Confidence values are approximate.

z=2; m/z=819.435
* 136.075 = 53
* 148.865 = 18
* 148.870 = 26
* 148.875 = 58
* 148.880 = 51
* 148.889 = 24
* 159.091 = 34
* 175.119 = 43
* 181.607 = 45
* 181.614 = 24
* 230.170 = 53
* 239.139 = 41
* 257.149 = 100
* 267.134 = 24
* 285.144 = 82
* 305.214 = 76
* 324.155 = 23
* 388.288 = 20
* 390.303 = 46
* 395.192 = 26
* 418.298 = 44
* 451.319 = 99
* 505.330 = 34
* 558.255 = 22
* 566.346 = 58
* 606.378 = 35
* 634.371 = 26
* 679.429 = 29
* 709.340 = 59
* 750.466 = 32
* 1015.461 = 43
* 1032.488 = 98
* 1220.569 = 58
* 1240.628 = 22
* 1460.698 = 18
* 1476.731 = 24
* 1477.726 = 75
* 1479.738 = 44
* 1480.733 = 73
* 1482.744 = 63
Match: [TMTpro]-ISTPPEAYWNR [0.99]
Modifications: a TMTpro tag on the N-terminus
Chemical formula: C69[13C]7H113N17[15N]2O21
Calculated monoisotopic mass: 1636.8534 Da
Cleavages seen: 5 of 10
Protein: N-acetyllactosaminide beta-1,3-N-acetylglucosaminyltransferase 2 (B3GNT2, Q9NY97)
Organism: Homo sapiens
Identified fragments:
| m/z | ion |
|---|---|
| 136.075 | immonium Y |
| 159.091 | immonium W |
| 175.119 | y1 |
| 305.214 | tag ion |
| 324.155 | PPE internal |
| 390.303 | a1 |
| 395.192 | PPEA internal |
| 418.298 | b1 |
| 505.330 | b2 |
| 558.255 | PPEAY internal |
| 606.378 | b3 |
| 709.340 | y5 |
| 1015.461 | y8-NH3 |
| 1032.488 | y8 |
| 1220.569 | y10 |

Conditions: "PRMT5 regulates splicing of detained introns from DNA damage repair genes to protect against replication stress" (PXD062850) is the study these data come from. Derived from Homo sapiens. The sample: material: Merkel cell carcinoma cells. The proteins were cleaved with trypsin. How were the spectra acquired? On Orbitrap Eclipse, using HCD.